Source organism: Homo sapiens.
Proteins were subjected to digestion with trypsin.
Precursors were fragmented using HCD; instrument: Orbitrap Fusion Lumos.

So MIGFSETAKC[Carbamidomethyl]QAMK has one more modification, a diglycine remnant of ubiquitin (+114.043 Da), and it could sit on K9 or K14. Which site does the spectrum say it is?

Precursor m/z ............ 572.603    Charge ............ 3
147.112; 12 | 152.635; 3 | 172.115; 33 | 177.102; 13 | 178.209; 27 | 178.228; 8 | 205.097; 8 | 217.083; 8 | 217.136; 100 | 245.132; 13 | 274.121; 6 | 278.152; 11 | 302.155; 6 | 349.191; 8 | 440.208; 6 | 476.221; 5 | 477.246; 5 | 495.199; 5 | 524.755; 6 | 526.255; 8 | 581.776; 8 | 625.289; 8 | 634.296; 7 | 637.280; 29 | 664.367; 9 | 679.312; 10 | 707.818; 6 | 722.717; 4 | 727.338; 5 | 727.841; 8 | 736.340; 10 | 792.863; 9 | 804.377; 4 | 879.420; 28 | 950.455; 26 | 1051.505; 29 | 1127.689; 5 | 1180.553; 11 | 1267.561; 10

Answer: K9 (MIGFSETAK[GG]C[Carbamidomethyl]QAMK). ion(s): y1 at 147.112, y2 at 278.152 and y5 at 637.280 | fits: K9 | does not fit: K14.

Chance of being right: 0.99
Peaks accounted for:
y1: 147.112
int GF-CO: 177.102
int GF: 205.097
int SE: 217.083
a2: 217.136
b2: 245.132
y2: 278.152
b3: 302.155
y3: 349.191
y6²⁺: 440.208
y4: 477.246
y8²⁺: 526.255
y9-H2O²⁺: 581.776
y10-H2O²⁺: 625.289
y10²⁺: 634.296
y5: 637.280
y11²⁺: 707.818
y12-H2O²⁺: 727.338
y12-H2O²⁺+i: 727.841
y12²⁺: 736.340
y13²⁺: 792.863
y6: 879.420
y7: 950.455
y8: 1051.505
y9: 1180.553
y10: 1267.561